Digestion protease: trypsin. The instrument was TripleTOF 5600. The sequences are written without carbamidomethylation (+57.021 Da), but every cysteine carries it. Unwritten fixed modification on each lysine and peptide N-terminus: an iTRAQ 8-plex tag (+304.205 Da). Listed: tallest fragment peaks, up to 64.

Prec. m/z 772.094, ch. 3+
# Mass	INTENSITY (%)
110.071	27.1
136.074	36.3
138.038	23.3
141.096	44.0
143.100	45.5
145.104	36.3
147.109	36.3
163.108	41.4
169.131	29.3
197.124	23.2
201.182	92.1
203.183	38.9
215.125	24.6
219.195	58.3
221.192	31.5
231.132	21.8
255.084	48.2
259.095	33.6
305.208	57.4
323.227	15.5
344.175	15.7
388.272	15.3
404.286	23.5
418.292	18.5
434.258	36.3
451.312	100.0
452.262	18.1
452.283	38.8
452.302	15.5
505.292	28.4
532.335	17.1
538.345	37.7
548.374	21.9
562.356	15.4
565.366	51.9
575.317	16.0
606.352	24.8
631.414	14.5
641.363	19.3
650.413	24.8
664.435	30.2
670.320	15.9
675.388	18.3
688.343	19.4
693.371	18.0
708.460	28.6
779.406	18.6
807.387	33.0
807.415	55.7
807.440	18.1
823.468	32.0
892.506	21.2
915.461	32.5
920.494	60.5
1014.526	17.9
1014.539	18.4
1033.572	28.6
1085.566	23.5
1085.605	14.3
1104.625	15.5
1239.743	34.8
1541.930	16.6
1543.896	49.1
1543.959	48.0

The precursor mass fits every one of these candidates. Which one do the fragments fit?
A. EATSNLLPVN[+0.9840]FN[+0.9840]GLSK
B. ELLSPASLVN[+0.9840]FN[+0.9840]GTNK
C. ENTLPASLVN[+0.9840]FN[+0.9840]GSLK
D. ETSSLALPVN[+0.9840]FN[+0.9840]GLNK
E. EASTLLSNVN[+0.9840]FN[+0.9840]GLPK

Answer: A
The matched b and y ions number 13 for A, 3 for B, 5 for C, 3 for D and 5 for E.

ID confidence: highly likely, 95%
Ions assigned: b_1 = 434.26, y_1 = 451.31, b_2 = 505.29, y_2 = 538.35, b_3 = 606.35, y_9++ = 641.36, b_4 = 693.37, y_4 = 708.46, b_5 = 807.42, y_5 = 823.47, a_6 = 892.51, b_6 = 920.49, b_7 = 1033.57, y_7 = 1085.57